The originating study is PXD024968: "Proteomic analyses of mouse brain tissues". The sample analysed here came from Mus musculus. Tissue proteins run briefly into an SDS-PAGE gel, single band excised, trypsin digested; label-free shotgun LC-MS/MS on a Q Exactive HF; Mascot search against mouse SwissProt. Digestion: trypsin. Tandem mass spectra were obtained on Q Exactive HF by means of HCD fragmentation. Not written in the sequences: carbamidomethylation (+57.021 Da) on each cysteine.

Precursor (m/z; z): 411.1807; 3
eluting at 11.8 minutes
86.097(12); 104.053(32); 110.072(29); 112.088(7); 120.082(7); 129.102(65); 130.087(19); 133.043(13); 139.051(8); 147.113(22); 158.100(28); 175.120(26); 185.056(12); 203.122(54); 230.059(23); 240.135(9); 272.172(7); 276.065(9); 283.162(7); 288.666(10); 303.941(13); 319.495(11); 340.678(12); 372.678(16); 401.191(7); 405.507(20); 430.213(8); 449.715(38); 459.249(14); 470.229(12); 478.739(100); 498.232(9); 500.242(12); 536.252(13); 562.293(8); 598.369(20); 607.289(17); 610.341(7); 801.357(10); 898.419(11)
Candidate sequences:
1. CDPERDHFR (confidence 99%)
Molecular formula: C50H74N18O17S; Mass error: +0.2 ppm; Matched intensity: 36%; Bond coverage: 5 of 8; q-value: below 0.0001; From protein: Protein unc-45 homolog B (Unc45b, Q8CGY6); Protein positions: 368-376; Species: Mus musculus; Residues whose order the peaks leave open: E4-D6, H7-F8
Annotated peaks: y7^2 = 478.739, imm. H = 110.072, y1 = 175.120, precursor-NH3^3 = 405.507, y3 = 459.249, y8^2 = 536.252, a1 = 133.043, y7-NH3^2 = 470.229, y7^3 = 319.495, b2 = 276.065, int. DPER = 498.232, y6^2 = 430.213, imm. R-NH3 = 112.088, imm. F = 120.082